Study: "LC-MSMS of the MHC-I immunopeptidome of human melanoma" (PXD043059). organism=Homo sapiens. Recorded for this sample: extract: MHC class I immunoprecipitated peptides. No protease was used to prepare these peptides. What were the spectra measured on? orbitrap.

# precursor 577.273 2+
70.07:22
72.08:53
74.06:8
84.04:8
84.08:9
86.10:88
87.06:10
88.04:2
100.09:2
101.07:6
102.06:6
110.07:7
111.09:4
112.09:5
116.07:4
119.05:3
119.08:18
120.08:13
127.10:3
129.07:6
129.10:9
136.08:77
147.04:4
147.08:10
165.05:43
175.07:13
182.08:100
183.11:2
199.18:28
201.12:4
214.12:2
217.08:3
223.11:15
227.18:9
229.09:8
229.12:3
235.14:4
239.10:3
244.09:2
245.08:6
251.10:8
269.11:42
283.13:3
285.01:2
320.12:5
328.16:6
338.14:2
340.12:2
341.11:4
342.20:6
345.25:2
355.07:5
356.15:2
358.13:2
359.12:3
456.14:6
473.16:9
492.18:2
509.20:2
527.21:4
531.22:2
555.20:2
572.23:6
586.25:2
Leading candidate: LLDENNVSSY [95%]
Elemental formula: C49H76N12O20
Theoretical neutral mass: 1152.5299 Da
Explained intensity: 69%
Bond coverage: 5 of 9
Protein: DNA-dependent protein kinase catalytic subunit (PRKDC, P78527)
Precursor neutral mass: 1152.531 Da
Peak identities:
72.08 → immonium V
84.04 → immonium E-H2O
86.10 → immonium L/I
87.06 → immonium N
88.04 → immonium D
102.06 → immonium E
136.08 → immonium Y
147.08 → internal-SS-CO
175.07 → internal-SS
182.08 → y1
199.18 → a2
201.12 → internal-LD-CO
214.12 → internal-NV
217.08 → internal-DE-CO
227.18 → b2
229.09 → internal-NN
229.12 → internal-LD
244.09 → internal-EN
245.08 → internal-DE
251.10 → y2-H2O
269.11 → y2
328.16 → internal-NNV
338.14 → y3-H2O
340.12 → internal-ENN-H2O
341.11 → internal-DEN-H2O
342.20 → b3
356.15 → y3
358.13 → internal-ENN
359.12 → internal-DEN
473.16 → internal-DENN